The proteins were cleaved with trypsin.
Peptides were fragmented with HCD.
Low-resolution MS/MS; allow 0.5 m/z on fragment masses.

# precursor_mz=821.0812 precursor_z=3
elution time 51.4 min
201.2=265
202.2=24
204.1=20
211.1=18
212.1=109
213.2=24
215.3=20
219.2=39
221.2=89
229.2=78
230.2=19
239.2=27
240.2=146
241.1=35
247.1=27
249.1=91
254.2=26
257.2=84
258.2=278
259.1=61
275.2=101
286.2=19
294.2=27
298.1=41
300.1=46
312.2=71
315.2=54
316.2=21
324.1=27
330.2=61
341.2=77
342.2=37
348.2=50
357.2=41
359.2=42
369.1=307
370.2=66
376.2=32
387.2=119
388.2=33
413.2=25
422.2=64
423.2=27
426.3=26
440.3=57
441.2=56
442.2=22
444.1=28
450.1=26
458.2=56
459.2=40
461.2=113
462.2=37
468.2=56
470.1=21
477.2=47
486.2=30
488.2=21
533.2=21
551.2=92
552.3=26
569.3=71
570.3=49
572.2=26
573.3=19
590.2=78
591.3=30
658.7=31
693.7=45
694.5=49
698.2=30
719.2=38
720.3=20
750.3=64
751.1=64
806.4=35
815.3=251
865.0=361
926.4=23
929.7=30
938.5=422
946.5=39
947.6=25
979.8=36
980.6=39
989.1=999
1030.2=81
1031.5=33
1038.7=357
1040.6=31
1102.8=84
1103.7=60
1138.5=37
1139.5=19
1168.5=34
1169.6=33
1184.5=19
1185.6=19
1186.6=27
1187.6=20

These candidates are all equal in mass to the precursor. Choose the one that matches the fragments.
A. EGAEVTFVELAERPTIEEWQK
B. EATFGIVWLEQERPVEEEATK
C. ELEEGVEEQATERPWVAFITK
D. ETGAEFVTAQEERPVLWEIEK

EGAEVTFVELAERPTIEEWQK, candidate A. Matched fragment ions of the b and y series: 15 for A, 3 for B, 4 for C and 4 for D.

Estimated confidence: near certain
Matched peaks: b3-H2O 240.2, y2-H2O 257.2, b3 or y2-NH3 258.2, y2 275.2, b4-H2O 369.1, b4-H2O M+1 370.2, b4 387.2, b4 M+1 388.2, y3 461.2, y3 M+1 462.2, b5-H2O 468.2, b5 486.2, b6-H2O 569.3, y4 590.2, y4 M+1 591.3, y5 719.2, y5 M+1 720.3, y18++ 1102.8, y9 1186.6, y9 M+1 1187.6